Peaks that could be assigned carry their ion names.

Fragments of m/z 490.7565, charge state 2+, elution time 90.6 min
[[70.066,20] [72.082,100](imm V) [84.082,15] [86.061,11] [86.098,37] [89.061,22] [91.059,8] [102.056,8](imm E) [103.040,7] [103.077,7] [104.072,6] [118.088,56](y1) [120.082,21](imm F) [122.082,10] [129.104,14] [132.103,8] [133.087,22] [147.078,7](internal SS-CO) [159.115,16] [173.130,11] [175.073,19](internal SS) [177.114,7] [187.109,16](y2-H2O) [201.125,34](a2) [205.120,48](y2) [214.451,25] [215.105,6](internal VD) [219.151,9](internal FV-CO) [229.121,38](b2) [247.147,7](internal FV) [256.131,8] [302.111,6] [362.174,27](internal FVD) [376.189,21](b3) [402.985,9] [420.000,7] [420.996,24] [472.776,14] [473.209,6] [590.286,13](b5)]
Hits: {"VEFVDVSSV": 0.99}
Modifications: none
Chemical formula: C44H69N9O16
Error: +12.5 ppm
Cleavages seen: 5 of 8
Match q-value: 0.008
Source protein: RNA-binding protein 39 (RBM39, Q14498)
Protein's organism: Homo sapiens
Order not fixed by the main ion series: V1-E2, V4-D5, V6-S7

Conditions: The sample was taken from Homo sapiens. Recorded for this sample: strain: HAP1; material: cultured cells; extract: HLA class I immunopeptides (W6/32 immunoprecipitation). No digest: the peptides were measured without adding a protease. MS2 spectra: HCD, acquired on Q Exactive HF.